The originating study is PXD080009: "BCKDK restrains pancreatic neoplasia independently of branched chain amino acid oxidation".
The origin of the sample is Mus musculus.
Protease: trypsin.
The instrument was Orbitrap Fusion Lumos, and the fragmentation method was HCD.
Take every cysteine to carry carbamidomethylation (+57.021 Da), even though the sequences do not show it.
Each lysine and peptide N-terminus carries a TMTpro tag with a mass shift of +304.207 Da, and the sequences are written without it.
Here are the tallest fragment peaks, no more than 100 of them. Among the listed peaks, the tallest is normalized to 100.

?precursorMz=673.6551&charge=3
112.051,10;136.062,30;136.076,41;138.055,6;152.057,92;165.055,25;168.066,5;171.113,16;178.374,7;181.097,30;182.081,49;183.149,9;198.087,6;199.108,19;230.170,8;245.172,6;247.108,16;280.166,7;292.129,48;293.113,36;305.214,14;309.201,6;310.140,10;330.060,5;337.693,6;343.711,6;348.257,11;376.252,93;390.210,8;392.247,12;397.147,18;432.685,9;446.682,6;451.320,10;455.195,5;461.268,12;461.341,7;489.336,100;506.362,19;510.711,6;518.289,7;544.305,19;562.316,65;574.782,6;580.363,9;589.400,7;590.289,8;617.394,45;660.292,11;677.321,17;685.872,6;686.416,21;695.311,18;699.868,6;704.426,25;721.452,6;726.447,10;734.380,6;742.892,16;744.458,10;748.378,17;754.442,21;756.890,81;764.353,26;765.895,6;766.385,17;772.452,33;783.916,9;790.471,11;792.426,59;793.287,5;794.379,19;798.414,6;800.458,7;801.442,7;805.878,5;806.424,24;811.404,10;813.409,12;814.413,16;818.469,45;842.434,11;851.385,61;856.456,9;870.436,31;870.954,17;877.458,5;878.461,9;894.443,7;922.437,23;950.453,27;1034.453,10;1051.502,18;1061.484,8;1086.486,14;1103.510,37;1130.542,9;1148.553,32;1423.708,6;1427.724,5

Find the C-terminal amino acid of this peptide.
Residue: tyrosine (Y).

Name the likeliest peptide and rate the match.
{"ALQSNPS[Phospho]ERENVQY": "99%"}

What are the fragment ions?
136.076: imm(Y)
182.081: y1+
292.129: y2-H2O+
293.113: y2-NH3+
305.214: cleaved tag
310.140: y2+
348.257: a1+
376.252: b1+
461.341: a2+
489.336: b2+
589.400: a3+
617.394: b3+
686.416: b4-H2O+
699.868: b10-H3PO4++
704.426: b4+
756.890: b11-H3PO4++
790.471: a5+
793.287: PS[Phospho]EREN internal
800.458: b5-H2O+
801.442: b5-NH3+
805.878: b11++
806.424: b12-H3PO4++
818.469: b5+
1103.510: y9-H3PO4+

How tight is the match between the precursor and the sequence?
Compared with the calculated m/z (673.6550), the error amounts to +0.2 ppm.

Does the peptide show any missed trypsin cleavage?
1 missed: after R9.

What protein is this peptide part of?
Tumor-associated glycoprotein E4 (Pvr, Q60977), residues 385 to 398.